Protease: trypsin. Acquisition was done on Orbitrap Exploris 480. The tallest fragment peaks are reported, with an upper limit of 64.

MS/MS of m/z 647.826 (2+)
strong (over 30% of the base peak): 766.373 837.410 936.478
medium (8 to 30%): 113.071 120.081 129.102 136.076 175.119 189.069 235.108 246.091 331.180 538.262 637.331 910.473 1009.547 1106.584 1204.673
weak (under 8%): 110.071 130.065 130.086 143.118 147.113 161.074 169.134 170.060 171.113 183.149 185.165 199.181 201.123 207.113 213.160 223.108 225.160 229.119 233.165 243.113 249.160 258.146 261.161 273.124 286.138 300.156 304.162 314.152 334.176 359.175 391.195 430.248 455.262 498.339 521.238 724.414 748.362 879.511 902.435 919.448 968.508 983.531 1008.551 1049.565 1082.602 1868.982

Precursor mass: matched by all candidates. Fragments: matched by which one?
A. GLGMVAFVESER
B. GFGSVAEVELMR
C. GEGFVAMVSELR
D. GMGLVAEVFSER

D fits best. The matched b and y ions number 8 for A, 1 for B, 1 for C and 13 for D.

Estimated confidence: 0.99
Peak assignments: F immonium 120.081; internal-GL-CO 143.118; a2 161.074; internal-GL 171.113; y1 175.119; internal-LV-CO 185.165; b2 189.069; internal-EV-CO 201.123; internal-FS-CO 207.113; internal-LV 213.160; internal-EV 229.119; internal-FS 235.108; b3 246.091; internal-VAE 300.156; y2 304.162; a4 331.180; internal-VFS 334.176; b4 359.175; y3 391.195; y4-NH3 521.238; y4 538.262; y5 637.331; y6-H2O 748.362; y6 766.373; y7 837.410; y8-NH3 919.448; y8 936.478; y9 1049.565; y10 1106.584